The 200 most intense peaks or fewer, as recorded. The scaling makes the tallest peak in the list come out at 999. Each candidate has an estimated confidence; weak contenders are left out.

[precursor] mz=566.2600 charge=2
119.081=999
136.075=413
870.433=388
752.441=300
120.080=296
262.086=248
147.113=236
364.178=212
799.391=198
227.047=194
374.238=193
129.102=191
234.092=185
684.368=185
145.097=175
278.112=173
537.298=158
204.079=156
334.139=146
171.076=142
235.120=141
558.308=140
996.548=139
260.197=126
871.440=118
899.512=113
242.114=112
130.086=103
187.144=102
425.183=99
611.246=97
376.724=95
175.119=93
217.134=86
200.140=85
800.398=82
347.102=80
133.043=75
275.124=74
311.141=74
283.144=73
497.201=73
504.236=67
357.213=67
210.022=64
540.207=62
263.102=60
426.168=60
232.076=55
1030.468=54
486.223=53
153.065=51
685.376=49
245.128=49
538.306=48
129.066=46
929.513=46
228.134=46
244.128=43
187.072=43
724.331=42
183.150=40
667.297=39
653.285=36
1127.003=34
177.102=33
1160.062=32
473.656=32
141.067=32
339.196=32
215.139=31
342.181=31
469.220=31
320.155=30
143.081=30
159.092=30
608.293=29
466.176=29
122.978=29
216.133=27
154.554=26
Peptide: TC(+57.02)ADFYNIK [99%]
Elemental formula: C50H74N12O16S
Monoisotopic mass: 1130.5066 Da
Error: -1.1 ppm
Matched intensity: 43%
Bond coverage: 8 of 8
From protein: Chromosomal replication initiator protein DnaA (dnaA, Q1LSI9)
Position in protein: 494-502
Taxon: Cupriavidus metallidurans
Measured neutral mass: 1130.505 Da
Residues the ladder does not order: none
Peak assignments: immonium F (120.080) | y1-H2O (129.102) | y1-NH3 (130.086) | immonium C(cam) (133.043) | immonium Y (136.075) | y1 (147.113) | a2 (234.092) | y2 (260.197) | b2 (262.086) | internal-ADF (334.139) | internal-C(+57.02)AD (347.102) | y3-NH3 (357.213) | y3 (374.238) | internal-FYN (425.183) | internal-ADFY (497.201) | y4 (537.298) | y4 13C (538.306) | internal-DFYN (540.207) | y5 (684.368) | y5 13C (685.376) | y6 (799.391) | y6 13C (800.398) | y7 (870.433) | y7 13C (871.440) | y8 (1030.468)

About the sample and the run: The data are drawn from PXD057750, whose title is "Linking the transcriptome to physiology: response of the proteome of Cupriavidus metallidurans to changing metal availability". Species: Cupriavidus metallidurans CH34. Sample conditions: medium: Tris-buffered mineral salt medium with sodium gluconate. Proteins were subjected to digestion with trypsin. Instrument and fragmentation method: Orbitrap Exploris 480, HCD.